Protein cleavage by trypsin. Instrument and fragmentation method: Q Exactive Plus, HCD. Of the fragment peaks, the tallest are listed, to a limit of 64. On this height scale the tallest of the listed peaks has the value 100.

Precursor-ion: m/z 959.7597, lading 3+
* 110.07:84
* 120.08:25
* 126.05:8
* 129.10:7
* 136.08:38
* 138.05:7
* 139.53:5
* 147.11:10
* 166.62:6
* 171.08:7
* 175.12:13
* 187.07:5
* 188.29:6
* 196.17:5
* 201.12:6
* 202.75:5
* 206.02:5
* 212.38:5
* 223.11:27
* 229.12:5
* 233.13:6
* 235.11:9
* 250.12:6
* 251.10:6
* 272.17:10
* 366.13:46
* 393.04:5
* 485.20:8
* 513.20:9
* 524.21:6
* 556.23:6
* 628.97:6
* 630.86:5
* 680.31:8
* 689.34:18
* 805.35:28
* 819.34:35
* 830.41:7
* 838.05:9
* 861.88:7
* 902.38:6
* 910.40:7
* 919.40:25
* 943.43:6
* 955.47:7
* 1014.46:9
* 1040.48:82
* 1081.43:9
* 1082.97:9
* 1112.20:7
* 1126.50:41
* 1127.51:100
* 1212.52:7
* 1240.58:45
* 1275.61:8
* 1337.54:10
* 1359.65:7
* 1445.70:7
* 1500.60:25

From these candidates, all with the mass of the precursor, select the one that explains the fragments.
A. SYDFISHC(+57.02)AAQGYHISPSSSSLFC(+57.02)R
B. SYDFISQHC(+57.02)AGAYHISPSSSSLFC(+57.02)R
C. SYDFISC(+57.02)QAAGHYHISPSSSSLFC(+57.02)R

Choose A, SYDFISHC(+57.02)AAQGYHISPSSSSLFC(+57.02)R. Ion types: b and y; matched: 17 for A, 15 for B and 15 for C.

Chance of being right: 99%
Peaks accounted for: 110.07 (H immonium), 120.08 (F immonium), 136.08 (Y immonium), 175.12 (y1), 201.12 (int. IS), 223.11 (a2), 251.10 (b2), 366.13 (b3), 485.20 (a4), 513.20 (b4), 689.34 (y12^2), 819.34 (b14^2), 838.05 (y22^3), 910.40 (b16-18^2), 919.40 (b16^2), 943.43 (y8), 1014.46 (y18^2), 1040.48 (y9), 1081.43 (b9), 1082.97 (y19^2), 1126.50 (y20^2), 1127.51 (y10), 1240.58 (y11), 1337.54 (b12), 1359.65 (y12-18), 1500.60 (b13)